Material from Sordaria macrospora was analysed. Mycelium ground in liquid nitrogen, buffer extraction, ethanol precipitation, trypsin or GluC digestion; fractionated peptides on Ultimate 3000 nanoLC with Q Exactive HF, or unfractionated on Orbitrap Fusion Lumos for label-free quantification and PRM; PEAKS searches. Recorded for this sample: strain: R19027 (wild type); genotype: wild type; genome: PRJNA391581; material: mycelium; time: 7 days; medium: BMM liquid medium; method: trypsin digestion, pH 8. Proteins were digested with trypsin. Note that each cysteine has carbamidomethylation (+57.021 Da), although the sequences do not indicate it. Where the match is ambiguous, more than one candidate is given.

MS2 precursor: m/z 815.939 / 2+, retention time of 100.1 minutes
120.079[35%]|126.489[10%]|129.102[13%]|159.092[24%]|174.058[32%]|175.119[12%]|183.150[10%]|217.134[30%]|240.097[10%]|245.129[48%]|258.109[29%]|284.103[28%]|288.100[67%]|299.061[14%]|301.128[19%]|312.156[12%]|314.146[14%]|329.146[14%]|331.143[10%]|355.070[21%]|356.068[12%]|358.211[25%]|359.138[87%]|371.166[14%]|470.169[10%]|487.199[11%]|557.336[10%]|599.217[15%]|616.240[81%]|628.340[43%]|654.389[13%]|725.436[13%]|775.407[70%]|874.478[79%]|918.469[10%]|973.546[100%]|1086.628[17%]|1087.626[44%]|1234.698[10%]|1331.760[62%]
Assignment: WNPFIVVFPLNER (secure, 99%)
PTMs: none | Calculated monoisotopic mass: 1629.8667 Da | Matched intensity: 38% | Backbone bonds with an ion: 7 of 12 | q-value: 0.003 | Protein: FAD-binding PCMH-type domain-containing protein (SMACR_07193, A0A8S8ZNW0) | Protein positions: 160-172 | Measured neutral mass: 1629.863 Da
Peaks accounted for:
y_8: 973.546
y_7: 874.478
y_6: 775.407
y_5: 628.340
immonium F: 120.079
b_2-NH3: 284.103
internal-PFI: 358.211
immonium W: 159.092
b_2: 301.128
y_9: 1086.628
y_1: 175.119